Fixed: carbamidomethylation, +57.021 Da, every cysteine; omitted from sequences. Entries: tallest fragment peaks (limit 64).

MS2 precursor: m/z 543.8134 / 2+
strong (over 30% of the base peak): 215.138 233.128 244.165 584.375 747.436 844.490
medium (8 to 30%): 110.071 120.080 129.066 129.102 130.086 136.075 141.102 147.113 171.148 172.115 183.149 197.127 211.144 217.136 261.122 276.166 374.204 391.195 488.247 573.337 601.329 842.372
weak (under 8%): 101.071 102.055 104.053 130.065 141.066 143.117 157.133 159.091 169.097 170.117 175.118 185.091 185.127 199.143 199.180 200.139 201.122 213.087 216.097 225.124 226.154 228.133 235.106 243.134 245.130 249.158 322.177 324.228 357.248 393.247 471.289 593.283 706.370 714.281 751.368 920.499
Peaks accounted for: {"y1+ +K": 147.113, "y2+ +P": 244.165, "y3+ +L": 357.248, "y4+ +N": 471.289, "y5+ +L": 584.375, "y6+ +Y": 747.436, "y7+ +P": 844.490, "b2+ +EL": 243.134, "y1-H2O+": 129.102, "y1-NH3+": 130.086, "y2-H2O+": 226.154, "b2-H2O+": 225.124, "b3-H2O+": 322.177, "a1+": 102.055, "a2+": 215.138, "int(LP-CO)": 183.149, "int(LN-CO)": 200.139, "int(LP)": 211.144, "int(LN)": 228.133, "int(PY-CO)": 233.128, "int(PY)": 261.122, "int(LPY)": 374.204, "int(YLN)": 391.195, "int(PYLN)": 488.247, "int(PYLNL)": 601.329, "immonium Y": 136.075}
Peptide call: ELPYLNLPK
Assignment confidence: near certain
PTMs: none; Chemical formula: C52H83N11O14; Theoretical neutral mass: 1085.6121 Da; Share of listed intensity explained: 67%; Backbone bonds with an ion: 7 of 8; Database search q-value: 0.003; Precursor neutral mass: 1085.612 Da

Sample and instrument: Digestion was done with trypsin. The instrument was Q Exactive. Where isotope peaks gave a fragment's charge, it was converted to its singly charged m/z.